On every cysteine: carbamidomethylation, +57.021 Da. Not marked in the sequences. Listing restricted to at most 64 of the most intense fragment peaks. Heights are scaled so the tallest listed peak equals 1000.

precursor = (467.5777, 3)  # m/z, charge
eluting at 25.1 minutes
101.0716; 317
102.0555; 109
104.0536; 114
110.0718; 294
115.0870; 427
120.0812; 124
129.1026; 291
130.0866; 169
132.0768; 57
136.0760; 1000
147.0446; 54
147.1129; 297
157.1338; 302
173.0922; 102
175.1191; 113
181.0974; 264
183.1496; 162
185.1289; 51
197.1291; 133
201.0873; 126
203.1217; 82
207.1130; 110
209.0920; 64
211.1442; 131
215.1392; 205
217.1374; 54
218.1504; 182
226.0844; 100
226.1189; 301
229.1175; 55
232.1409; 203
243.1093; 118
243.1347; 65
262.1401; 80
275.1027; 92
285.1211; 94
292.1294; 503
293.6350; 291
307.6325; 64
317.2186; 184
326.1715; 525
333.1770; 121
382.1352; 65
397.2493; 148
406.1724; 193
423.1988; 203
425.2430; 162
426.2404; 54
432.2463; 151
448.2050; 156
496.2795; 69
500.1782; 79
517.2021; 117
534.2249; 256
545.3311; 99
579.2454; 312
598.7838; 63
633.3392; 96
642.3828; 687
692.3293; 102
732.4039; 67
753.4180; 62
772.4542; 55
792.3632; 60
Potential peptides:
  YQNQPQPLDVAK, secure, 99%
PTMs: none; Elemental formula: C62H97N17O20; Mass error: +1.2 ppm; Cleavages seen: 8 of 11
Peak annotations: 101.0716 (Q immonium), 129.1026 (y1-H2O+), 130.0866 (y1-NH3+), 136.0760 (Y immonium), 147.1129 (y1+), 218.1504 (y2+), 275.1027 (b2-NH3+), 292.1294 (b2+), 317.2186 (y3+), 326.1715 (PLD internal), 406.1724 (b3+), 425.2430 (y8-H2O++), 432.2463 (y4+), 496.2795 (PLDVA internal), 517.2021 (b4-NH3+), 545.3311 (y5+), 642.3828 (y6+), 753.4180 (y7-NH3+)
Apparently also in the isolation window: ELIMDADK [z=2] - 243.1347 (b2+), 262.1401 (y2+), 333.1770 (y3+), 448.2050 (y4+), 579.2454 (y5+), 692.3293 (y6+)

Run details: Enzymatic digestion was performed using trypsin. The data were collected using HCD fragmentation.